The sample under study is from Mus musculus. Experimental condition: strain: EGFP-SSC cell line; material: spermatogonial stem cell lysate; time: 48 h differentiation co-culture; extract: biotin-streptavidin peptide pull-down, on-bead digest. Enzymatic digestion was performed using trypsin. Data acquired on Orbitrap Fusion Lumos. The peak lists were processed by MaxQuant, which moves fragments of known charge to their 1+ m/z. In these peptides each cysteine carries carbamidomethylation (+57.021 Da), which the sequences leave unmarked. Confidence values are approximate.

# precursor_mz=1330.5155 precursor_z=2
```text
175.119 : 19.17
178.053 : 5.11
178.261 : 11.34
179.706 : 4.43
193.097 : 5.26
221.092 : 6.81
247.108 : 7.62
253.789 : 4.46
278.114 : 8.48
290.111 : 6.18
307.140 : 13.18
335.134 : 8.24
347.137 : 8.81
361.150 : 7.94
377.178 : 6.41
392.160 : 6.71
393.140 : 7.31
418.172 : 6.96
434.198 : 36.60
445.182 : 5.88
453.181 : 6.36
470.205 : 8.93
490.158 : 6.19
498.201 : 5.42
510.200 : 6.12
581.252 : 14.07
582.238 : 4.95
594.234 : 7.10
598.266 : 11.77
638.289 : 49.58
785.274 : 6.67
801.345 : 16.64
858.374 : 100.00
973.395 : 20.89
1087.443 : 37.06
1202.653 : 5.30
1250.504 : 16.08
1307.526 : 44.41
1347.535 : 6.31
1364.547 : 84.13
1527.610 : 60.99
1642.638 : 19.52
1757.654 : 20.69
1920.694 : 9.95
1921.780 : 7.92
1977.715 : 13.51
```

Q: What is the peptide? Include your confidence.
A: {"GAYGGGYGGYDDYGGYNDGYGFGSDR": 0.99}

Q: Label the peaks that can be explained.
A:
  175.119 y1
  193.097 int. YG-CO
  221.092 int. YG
  278.114 int. YN
  335.134 int. GYN
  377.178 y3
  393.140 int. YND
  434.198 y4
  445.182 b6-H2O
  638.289 y6
  801.345 y7
  858.374 y8
  973.395 y9
  1087.443 y10
  1250.504 y11
  1307.526 y12
  1364.547 y13
  1527.610 y14
  1642.638 y15
  1757.654 y16

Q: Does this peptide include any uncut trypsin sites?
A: No, none.

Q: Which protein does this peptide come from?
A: Heterogeneous nuclear ribonucleoprotein H2 (Hnrnph2, P70333), residues 234 to 259.

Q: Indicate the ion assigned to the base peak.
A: m/z 858.374 represents y8, namely the last 8 residues (GYGFGSDR), charge 1+.

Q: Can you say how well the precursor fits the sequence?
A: m/z calculated: 1330.5153. Resulting error: +0.2 ppm.